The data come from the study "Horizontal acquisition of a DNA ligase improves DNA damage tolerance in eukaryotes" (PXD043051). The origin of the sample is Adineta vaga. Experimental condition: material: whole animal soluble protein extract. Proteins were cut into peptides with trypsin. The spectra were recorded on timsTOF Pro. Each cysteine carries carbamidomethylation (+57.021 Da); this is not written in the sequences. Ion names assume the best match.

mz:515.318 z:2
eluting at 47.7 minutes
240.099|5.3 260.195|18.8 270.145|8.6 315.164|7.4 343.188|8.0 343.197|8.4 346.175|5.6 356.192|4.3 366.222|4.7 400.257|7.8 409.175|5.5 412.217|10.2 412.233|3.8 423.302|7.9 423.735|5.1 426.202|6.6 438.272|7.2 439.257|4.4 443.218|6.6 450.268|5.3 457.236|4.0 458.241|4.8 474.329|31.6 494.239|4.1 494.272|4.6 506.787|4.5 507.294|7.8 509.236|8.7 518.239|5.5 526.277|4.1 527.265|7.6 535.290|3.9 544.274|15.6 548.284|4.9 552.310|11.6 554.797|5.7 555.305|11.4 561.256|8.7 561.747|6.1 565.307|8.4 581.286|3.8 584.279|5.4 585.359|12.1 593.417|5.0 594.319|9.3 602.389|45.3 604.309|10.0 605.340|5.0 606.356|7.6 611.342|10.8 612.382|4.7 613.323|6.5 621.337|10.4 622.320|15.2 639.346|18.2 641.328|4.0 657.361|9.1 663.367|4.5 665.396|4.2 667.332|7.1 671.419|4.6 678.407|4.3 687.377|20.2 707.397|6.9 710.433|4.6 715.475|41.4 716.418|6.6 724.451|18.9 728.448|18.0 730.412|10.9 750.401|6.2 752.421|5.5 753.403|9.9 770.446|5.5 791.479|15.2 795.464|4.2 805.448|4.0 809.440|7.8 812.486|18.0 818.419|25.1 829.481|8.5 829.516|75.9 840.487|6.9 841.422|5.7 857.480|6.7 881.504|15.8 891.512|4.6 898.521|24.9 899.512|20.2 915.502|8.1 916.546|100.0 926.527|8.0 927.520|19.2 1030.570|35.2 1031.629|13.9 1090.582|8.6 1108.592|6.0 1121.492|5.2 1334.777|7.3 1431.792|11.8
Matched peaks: y2+ +LK at 260.195, y4+ +TL at 474.329, y5+ +Q at 602.389, y6+ +L at 715.475, y7+ +N at 829.516, y8+ +S at 916.546, b3+ +LSN at 315.164, b6+ +LQT at 657.361, b7+ +L at 770.446, y5-NH3+ at 585.359, y7-NH3+ at 812.486, y8-H2O+ at 898.521, y8-NH3+ at 899.512, y8-NH3++ at 450.268, b6-H2O+ at 639.346, b7-H2O+ at 752.421, b7-NH3+ at 753.403, internal LQT at 343.197, internal NLQ at 356.192
Peptide: LSNLQTLLK
Confidence in the match: 99%
Also possible: none in contention
PTMs: none
Molecular formula: C46H84N12O14
Theoretical neutral mass: 1028.6230 Da
Intensity explained: 41%
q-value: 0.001
Neutral mass: 1028.621 Da